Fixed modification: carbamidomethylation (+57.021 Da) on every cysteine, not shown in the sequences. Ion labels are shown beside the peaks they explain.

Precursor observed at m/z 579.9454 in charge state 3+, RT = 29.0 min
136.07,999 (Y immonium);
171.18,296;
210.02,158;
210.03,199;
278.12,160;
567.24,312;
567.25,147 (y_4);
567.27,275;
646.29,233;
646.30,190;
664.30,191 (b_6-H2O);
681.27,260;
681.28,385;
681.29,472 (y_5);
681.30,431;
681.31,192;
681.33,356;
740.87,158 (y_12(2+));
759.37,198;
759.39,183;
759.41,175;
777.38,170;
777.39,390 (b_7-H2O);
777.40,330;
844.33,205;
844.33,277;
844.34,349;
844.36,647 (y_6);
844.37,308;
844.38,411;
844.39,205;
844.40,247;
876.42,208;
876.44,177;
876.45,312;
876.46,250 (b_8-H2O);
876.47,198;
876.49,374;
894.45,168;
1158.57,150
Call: EQVTHSLVYNYNDR, fairly confident
Mods: none
Chemical formula: C75H112N22O26
Theoretical neutral mass: 1736.8118 Da
Share of listed intensity explained: 29%
Backbone bonds with an ion: 4 of 13
Source protein: Large ribosomal subunit protein bL20 (rplT, A0A2U8NV05)
Species: Streptomyces globisporus
Neutral mass: 1736.814 Da

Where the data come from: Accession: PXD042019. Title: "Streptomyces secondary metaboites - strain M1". The sample was obtained from Streptomyces globisporus. The sample: strain: M1 (rhizosphere isolate); material: mycelium (intracellular proteins); time: 3 days; extract: tryptic/Lys-C peptides of TCA-precipitated protein. Proteins were proteolysed with trypsin. The data come from TripleTOF 5600.